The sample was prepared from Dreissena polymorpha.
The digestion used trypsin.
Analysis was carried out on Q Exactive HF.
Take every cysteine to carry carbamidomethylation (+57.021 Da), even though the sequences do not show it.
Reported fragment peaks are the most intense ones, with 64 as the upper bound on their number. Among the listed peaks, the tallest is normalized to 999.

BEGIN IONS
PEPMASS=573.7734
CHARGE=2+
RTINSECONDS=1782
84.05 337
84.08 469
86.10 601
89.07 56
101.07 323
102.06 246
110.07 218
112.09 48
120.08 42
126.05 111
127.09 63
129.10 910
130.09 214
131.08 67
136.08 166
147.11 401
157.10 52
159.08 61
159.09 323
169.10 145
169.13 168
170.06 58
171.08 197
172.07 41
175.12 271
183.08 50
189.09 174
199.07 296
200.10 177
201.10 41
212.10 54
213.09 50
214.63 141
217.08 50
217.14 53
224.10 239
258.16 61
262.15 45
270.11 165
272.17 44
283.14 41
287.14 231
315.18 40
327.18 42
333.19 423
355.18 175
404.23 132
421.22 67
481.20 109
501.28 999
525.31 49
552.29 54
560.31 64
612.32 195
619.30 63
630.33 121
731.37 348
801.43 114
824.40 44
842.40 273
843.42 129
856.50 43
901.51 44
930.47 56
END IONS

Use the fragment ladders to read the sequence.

The precursor has m/z 573.7734 and charge 2+, which gives a neutral mass of 1145.532 Da.

The y-ion series, read from the C-terminus, with a start of 19.018 (water plus a proton):
y1 147.11: +128.09 = K
y2 333.19: +186.08 = W
y3 404.23: +71.04 = A
y4 501.28: +97.05 = P
y5 630.33: +129.05 = E
y6 731.37: +101.04 = T
y8 930.47: +199.10 = a gap, perhaps A + Q
MH+ minus the last y ion: 216.07 = a gap, perhaps D + T, or E + S

Reading, N- to C-terminus: <216.07><199.10>TEPAWK (unresolved stretches are given as masses).

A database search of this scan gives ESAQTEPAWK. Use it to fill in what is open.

216.07 = ES (calculated 216.075)
199.10 = AQ (calculated 199.096)
The whole peptide comes to 1145.535 Da, against 1145.532 measured.

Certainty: 99%
Assigned peaks: 501.28 y4 | 129.10 y1-H2O | 84.08 immonium K-NH3 | 333.19 y2 | 147.11 y1 | 731.37 y6 | 84.05 immonium E-H2O | 101.07 immonium Q | 159.09 immonium W | 199.07 b2-H2O | 842.40 y7-NH3 | 102.06 a1 | 287.14 SAQ internal | 130.09 y1-NH3 | 612.32 y5-H2O | 200.10 AQ internal | 355.18 PAW internal | 189.09 a2 | 270.11 b3-H2O | 169.10 PA internal | 404.23 y3 | 630.33 y5 | 421.22 y7-H2O 2+ | 131.08 SA-CO internal | 159.08 SA internal | 930.47 y8 | 217.08 b2 | 315.18 y2-H2O